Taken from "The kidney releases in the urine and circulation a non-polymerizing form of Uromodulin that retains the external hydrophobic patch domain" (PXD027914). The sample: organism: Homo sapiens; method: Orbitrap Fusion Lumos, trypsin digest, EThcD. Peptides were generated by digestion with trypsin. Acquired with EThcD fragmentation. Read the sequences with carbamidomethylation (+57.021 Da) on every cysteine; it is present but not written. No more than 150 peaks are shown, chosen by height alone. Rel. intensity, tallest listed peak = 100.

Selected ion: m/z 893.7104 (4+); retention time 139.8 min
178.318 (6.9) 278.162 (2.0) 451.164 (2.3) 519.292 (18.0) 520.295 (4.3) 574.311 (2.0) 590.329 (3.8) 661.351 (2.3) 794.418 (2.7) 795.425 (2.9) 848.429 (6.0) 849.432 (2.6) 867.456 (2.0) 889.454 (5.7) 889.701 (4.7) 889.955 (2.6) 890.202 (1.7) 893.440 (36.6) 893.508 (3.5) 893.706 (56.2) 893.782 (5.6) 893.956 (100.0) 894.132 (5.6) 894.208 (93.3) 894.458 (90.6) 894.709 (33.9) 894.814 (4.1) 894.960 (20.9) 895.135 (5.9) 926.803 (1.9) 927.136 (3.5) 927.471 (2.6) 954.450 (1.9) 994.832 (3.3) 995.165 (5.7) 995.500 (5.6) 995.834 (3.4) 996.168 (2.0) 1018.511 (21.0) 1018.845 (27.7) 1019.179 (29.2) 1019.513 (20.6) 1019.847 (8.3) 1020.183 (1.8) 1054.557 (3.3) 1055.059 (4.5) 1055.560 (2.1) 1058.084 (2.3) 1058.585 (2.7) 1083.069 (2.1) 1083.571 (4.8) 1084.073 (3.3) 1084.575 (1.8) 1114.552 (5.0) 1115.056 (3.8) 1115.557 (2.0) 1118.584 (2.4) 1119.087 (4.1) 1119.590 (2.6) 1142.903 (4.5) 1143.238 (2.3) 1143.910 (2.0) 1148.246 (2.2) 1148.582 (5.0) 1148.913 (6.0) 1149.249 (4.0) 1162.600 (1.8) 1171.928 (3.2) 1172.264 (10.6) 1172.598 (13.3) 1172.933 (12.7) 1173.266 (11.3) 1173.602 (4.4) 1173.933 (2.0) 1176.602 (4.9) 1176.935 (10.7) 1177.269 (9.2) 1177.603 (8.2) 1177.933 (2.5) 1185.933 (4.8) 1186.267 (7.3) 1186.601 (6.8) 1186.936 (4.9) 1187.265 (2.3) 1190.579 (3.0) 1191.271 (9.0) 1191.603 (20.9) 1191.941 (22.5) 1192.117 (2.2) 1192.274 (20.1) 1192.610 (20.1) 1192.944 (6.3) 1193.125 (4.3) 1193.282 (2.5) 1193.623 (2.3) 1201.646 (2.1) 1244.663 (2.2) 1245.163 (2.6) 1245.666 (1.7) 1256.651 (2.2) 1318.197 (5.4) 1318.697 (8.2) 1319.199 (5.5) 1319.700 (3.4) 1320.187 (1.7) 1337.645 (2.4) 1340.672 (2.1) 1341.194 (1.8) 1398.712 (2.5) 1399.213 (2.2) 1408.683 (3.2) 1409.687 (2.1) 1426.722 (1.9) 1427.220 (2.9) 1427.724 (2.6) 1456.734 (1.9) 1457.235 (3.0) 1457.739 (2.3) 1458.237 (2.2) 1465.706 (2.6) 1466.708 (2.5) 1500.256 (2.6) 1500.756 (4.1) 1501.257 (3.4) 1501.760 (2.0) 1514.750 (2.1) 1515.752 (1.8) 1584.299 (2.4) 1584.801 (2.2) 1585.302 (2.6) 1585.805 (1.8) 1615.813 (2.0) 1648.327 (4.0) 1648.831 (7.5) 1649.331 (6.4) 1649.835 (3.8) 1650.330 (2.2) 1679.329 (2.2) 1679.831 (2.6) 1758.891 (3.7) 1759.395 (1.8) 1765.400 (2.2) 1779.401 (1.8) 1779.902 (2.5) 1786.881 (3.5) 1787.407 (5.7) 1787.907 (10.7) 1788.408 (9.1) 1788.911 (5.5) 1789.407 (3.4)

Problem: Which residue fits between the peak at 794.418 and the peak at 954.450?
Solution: The spacing comes out at 160.032. That corresponds to cysteine (C) with carbamidomethylation, residue mass 160.031.

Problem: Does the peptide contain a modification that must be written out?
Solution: Negative.

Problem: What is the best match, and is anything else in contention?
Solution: AKESIDLCQQFAGKPLVIVNTASFCGFAPQFK (0.99)

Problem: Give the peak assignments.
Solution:
278.162  z2
519.292  y4
520.295  y4 13C
574.311  z5
590.329  y5
661.351  c6
794.418  y7
795.425  b22^3
889.454  precursor-NH3^4
889.701  precursor-NH3^4 13C
889.955  precursor-NH3^4 13C2
890.202  precursor-NH3^4 13C3
893.706  precursor^4
893.956  precursor^4 13C
894.208  precursor^4 13C2
894.458  precursor^4 13C3
926.803  b25^3
927.136  b25^3 13C
927.471  b25^3 13C2
954.450  y8
994.832  b27^3
995.165  b27^3 13C
995.500  b27^3 13C2
995.834  b27^3 13C3
1018.511  b28^3
1018.845  b28^3 13C
1019.179  b28^3 13C2
1019.513  b28^3 13C3
1054.557  z19^2
1055.059  z19^2 13C
1055.560  z19^2 13C2
1058.084  c19^2
1058.585  c19^2 13C
1083.069  z20^2
1083.571  z20^2 13C
1084.073  z20^2 13C2
1084.575  z20^2 13C3
1118.584  z21^2
1119.087  z21^2 13C
1119.590  z21^2 13C2
1148.246  c31^3
1148.582  c31^3 13C
1148.913  c31^3 13C2
1149.249  c31^3 13C3
1191.271  precursor^3
1191.603  precursor^3 13C
1191.941  precursor^3 13C2
1192.274  precursor^3 13C3
1244.663  c23^2
1245.163  c23^2 13C
1245.666  c23^2 13C2
1318.197  c24^2
1318.697  c24^2 13C
1319.199  c24^2 13C2
1319.700  c24^2 13C3
1337.645  c11
1408.683  c12
1409.687  c12 13C
1426.722  c26^2
1427.220  c26^2 13C
1427.724  c26^2 13C2
1456.734  z26^2
1457.235  z26^2 13C
1457.739  z26^2 13C2
1458.237  z26^2 13C3
1465.706  c13
1466.708  c13 13C
1500.256  c27^2
1500.756  c27^2 13C
1501.257  c27^2 13C2
1501.760  c27^2 13C3
1584.299  c29^2
1584.801  c29^2 13C
1585.302  c29^2 13C2
1585.805  c29^2 13C3
1648.327  c30^2
1648.831  c30^2 13C
1649.331  c30^2 13C2
1649.835  c30^2 13C3

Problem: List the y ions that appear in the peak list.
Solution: y4, y5, y7 and y8.

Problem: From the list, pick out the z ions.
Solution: z2, z5, z19, z20, z21 and z26.

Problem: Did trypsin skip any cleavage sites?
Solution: 1, after K2.